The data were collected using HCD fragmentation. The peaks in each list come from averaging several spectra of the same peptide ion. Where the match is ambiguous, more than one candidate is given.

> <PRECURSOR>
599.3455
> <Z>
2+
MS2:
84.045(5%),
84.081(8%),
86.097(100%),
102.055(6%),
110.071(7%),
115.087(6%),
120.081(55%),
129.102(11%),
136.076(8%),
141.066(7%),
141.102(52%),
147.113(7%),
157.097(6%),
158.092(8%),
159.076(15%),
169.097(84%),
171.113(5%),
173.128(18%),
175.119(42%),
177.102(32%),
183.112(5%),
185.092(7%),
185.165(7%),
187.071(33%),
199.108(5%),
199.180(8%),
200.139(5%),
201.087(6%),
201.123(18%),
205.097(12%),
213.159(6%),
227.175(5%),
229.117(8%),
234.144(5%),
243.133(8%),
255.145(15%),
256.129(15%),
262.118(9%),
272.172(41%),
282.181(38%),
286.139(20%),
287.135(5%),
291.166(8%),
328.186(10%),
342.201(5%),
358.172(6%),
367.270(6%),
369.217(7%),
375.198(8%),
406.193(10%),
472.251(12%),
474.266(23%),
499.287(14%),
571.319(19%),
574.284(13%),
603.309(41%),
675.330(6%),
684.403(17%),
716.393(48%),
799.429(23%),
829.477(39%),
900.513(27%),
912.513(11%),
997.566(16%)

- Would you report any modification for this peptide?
  Modifications to report: none.

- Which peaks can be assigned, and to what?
  y1 +R = 175.119, y3 +AE = 375.198, y4 +V = 474.266, y5 +E = 603.309, y6 +I = 716.393, y7 +L = 829.477, y8 +A = 900.513, y9 +P = 997.566, y9^2 = 499.287, b2 +IS = 201.123, b4 +PA = 369.217, y1-NH3 = 158.092, y2-NH3 = 287.135, y3-NH3 = 358.172, b2-H2O = 183.112, a2 = 173.128, int. SPA = 256.129, int. PAL = 282.181, int. IEV = 342.201, imm E-H2O = 84.045, imm L/I = 86.097, imm E = 102.055

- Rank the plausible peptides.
  1. ISPALIEVAER (0.99)